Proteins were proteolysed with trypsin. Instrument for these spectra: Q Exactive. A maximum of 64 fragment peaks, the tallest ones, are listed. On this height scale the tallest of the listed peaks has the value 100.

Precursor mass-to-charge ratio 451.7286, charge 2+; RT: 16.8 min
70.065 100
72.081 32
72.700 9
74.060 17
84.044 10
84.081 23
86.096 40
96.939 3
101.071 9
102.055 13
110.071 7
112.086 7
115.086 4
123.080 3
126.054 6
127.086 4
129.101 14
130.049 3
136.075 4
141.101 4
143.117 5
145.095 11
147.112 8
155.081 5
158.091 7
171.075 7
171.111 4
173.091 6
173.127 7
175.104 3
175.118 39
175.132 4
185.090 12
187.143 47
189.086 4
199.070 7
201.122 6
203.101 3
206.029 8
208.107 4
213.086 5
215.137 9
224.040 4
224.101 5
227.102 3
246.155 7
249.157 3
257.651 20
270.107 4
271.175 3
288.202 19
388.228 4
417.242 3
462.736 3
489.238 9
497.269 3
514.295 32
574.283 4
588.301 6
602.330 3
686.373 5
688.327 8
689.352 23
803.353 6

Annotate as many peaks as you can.
175.118 [y1], 288.202 [y2], 417.242 [y3], 514.295 [y4], 257.651 [y4++], 686.373 [y6], 158.091 [y1-NH3], 271.175 [y2-NH3], 497.269 [y4-NH3], 199.070 [b2-H2O], 270.107 [b3-H2O], 102.055 [a1], 189.086 [a2], 145.095 [internal AT-CO], 155.081 [internal AT-H2O], 173.091 [internal AT], 227.102 [internal PE], 70.065 [immonium P], 74.060 [immonium T], 84.044 [immonium E-H2O], 86.096 [immonium L/I], 112.086 [immonium R-NH3]

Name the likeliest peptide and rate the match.
ESATPELR
Confidence in the match: 0.99

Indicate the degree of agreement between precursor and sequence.
The mass error is -8.7 ppm, as the calculated m/z is 451.7325.

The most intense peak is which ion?
m/z 70.065: immonium P, the immonium ion of proline.